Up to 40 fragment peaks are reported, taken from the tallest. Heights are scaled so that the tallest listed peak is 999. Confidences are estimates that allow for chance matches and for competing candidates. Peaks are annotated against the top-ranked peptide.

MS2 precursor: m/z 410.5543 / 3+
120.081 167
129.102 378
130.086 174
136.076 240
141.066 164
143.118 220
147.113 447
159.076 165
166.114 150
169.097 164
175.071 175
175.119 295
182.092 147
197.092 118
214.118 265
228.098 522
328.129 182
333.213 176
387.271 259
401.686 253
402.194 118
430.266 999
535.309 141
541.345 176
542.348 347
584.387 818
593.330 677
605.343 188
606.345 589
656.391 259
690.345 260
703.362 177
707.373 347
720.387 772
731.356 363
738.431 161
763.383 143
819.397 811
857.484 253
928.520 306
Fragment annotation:
147.113: y1
584.387: y5
857.484: y8
928.520: y9
129.102: y1-H2O
130.086: y1-NH3
175.071: a2
Peptide call: DSVASADPALRK (confidence 0.90)
Elemental formula: C51H88N16O19; Theoretical neutral mass: 1228.6412 Da; Error: -0.1 ppm; Explained intensity: 20%; Bonds covered: 4 of 11; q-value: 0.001; Protein: UBP1-associated protein 2C-like (LOC104246524, A0A1U7YN22); Precursor neutral mass: 1228.641 Da

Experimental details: The sample derives from Nicotiana benthamiana. Formaldehyde-fixed leaves; FANS then FAPS of CoilinA-GFP particles, ultracentrifugation; or TurboID biotin labelling with streptavidin enrichment. SDS-PAGE in-gel digestion, C18 StageTips; nanoLC-MS/MS on Exploris 480 (top20 HCD) or Q Exactive HF (top7). Sample conditions: material: leaf nuclear fractions and isolated Cajal bodies; extract: fluorescence-activated sorted nuclei and particles, crosslink reversed; method: label-free, Orbitrap Exploris 480, top20 HCD; pooled peak list. The digestion used trypsin. Fragment peaks have been charge-reduced to 1+ wherever their charge could be determined.